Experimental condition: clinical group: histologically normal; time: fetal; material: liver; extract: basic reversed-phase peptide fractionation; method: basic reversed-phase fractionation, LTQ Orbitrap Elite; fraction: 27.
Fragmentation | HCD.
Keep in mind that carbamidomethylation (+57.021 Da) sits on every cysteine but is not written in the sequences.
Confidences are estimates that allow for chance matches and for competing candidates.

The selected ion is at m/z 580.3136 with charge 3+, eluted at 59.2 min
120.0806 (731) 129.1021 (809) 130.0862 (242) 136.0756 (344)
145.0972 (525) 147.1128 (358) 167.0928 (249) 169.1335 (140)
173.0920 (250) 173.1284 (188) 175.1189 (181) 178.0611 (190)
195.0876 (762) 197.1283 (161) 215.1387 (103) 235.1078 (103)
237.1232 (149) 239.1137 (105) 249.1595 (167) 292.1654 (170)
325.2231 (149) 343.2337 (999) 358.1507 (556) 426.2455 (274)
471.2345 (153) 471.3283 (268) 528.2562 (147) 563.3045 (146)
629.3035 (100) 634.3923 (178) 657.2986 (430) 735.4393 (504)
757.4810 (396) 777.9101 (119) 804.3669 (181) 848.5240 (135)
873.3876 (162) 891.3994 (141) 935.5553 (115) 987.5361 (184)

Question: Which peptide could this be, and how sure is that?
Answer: GHYLGEFSITYKPVK
Confidence: high

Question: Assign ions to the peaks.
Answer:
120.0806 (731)[Imm-F] 129.1021 (809)[y1-H2O] 130.0862 (242)[y1-NH3] 136.0756 (344)[Imm-Y]
145.0972 (525)[?] 147.1128 (358)[y1] 167.0928 (249)[a2] 169.1335 (140)[internal-PV-CO]
173.0920 (250)[?] 173.1284 (188)[?] 175.1189 (181)[?] 178.0611 (190)[?]
195.0876 (762)[b2] 197.1283 (161)[internal-PV] 215.1387 (103)[internal-IT] 235.1078 (103)[internal-FS]
237.1232 (149)[?] 239.1137 (105)[?] 249.1595 (167)[?] 292.1654 (170)[internal-YK]
325.2231 (149)[y3-H2O] 343.2337 (999)[y3] 358.1507 (556)[b3] 426.2455 (274)[?]
471.2345 (153)[b4] 471.3283 (268)[y4] 528.2562 (147)[b5] 563.3045 (146)[?]
629.3035 (100)[a6] 634.3923 (178)[y5] 657.2986 (430)[b6] 735.4393 (504)[y6]
757.4810 (396)[?] 777.9101 (119)[?] 804.3669 (181)[b7] 848.5240 (135)[y7]
873.3876 (162)[b8-H2O] 891.3994 (141)[b8] 935.5553 (115)[y8] 987.5361 (184)[?]

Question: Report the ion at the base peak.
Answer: The peak at m/z 343.2337 is y3: the last 3 residues (PVK), charge 1+.

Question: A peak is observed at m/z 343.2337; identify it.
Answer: The peak at m/z 343.2337 is the ion y3, which here means the last 3 residues (PVK), charge 1+.

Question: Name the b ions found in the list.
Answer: b2, b3, b4, b5, b6, b7 and b8.